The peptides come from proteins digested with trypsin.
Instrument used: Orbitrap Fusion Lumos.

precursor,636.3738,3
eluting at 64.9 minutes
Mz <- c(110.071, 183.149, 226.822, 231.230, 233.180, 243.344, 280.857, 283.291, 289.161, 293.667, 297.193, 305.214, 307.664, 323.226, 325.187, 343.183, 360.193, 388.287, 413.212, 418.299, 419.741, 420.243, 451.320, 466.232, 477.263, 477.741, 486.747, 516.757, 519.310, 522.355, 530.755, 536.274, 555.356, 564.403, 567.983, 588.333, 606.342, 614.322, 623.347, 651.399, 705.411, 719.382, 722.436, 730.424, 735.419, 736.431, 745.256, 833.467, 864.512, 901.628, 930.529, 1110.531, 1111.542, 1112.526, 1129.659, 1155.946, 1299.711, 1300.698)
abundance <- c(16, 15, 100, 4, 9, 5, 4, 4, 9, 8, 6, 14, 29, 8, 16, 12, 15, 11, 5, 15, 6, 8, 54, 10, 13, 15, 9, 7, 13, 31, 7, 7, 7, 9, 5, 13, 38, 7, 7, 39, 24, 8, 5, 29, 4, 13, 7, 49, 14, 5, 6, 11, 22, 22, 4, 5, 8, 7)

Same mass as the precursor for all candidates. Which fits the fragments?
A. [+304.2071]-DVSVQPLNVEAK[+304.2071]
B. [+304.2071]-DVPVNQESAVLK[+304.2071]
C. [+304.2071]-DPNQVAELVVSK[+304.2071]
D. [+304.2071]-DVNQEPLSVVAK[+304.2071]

A, [+304.2071]-DVSVQPLNVEAK[+304.2071].

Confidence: 0.99
Peak labels:
| m/z | ion |
|---|---|
| 305.214 | whole tag |
| 325.187 | internal-VQP |
| 420.243 | b1 |
| 451.320 | y1 |
| 519.310 | b2 |
| 522.355 | y2 |
| 588.333 | b3-H2O |
| 606.342 | b3 |
| 651.399 | y3 |
| 705.411 | b4 |
| 833.467 | b5 |
| 864.512 | y5 |
| 930.529 | b6 |